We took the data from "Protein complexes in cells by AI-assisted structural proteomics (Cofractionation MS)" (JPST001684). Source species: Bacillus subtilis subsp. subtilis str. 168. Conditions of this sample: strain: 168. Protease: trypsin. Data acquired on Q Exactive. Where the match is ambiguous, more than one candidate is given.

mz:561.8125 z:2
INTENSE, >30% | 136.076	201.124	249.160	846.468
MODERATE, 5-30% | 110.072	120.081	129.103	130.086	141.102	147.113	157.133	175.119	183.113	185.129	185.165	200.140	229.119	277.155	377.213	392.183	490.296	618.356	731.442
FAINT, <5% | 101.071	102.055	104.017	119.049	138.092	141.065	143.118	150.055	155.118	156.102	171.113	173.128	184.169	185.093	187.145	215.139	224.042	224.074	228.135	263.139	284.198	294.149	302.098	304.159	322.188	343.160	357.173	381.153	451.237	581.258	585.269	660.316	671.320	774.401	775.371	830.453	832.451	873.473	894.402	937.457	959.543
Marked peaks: 136.076 = immonium Y, 846.468 = y_7, 249.160 = a_2, 201.124 = int LS, 731.442 = y_6, 618.356 = y_5, 392.183 = b_3, 229.119 = int ID, 183.113 = int LS-H2O, 377.213 = y_3, 277.155 = b_2, 490.296 = y_4, 101.071 = immonium Q, 959.543 = y_8, 173.128 = int LS-CO
Matches:
* YIDLQLSTR[Methyl] (prob. 0.35)
Precursor neutral mass: 1121.610 Da